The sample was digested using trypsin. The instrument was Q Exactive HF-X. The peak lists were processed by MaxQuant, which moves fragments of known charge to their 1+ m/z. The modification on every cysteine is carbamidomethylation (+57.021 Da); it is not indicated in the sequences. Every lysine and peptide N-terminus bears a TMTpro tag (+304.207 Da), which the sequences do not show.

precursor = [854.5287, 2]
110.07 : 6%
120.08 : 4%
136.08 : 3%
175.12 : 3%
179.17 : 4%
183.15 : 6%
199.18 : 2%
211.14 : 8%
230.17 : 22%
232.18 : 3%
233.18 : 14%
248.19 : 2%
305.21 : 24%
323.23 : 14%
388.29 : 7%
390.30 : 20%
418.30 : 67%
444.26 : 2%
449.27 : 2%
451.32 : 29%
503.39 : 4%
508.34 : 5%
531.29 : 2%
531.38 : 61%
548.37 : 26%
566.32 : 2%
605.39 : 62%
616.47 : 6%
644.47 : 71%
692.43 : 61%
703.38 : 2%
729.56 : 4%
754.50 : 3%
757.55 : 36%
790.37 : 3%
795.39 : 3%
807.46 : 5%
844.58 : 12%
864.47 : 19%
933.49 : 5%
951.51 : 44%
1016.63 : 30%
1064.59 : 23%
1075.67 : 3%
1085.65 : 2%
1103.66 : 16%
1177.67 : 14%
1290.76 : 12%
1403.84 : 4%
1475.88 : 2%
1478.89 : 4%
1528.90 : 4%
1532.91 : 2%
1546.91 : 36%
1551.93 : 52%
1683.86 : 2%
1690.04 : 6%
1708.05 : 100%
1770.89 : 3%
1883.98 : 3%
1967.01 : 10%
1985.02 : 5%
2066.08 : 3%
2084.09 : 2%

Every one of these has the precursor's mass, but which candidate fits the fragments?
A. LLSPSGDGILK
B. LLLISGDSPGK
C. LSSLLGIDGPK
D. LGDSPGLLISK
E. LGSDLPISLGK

Chosen: B (LLLISGDSPGK). b and y ions that find a matching peak: 5 for A, 17 for B, 6 for C, 3 for D and 4 for E.

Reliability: 0.99
Fragment ions:
m/z 305.21: whole tag
m/z 390.30: a(1)+
m/z 418.30: b(1)+
m/z 451.32: y(1)+
m/z 503.39: a(2)+
m/z 508.34: y(2)+
m/z 531.38: b(2)+
m/z 605.39: y(3)+
m/z 616.47: a(3)+
m/z 644.47: b(3)+
m/z 692.43: y(4)+
m/z 729.56: a(4)+
m/z 757.55: b(4)+
m/z 807.46: y(5)+
m/z 844.58: b(5)+
m/z 864.47: y(6)+
m/z 933.49: y(7)-H2O+
m/z 951.51: y(7)+
m/z 1016.63: b(7)+
m/z 1064.59: y(8)+
m/z 1075.67: a(8)+
m/z 1085.65: b(8)-H2O+
m/z 1103.66: b(8)+
m/z 1177.67: y(9)+
m/z 1290.76: y(10)+
m/z 1708.05: precursor+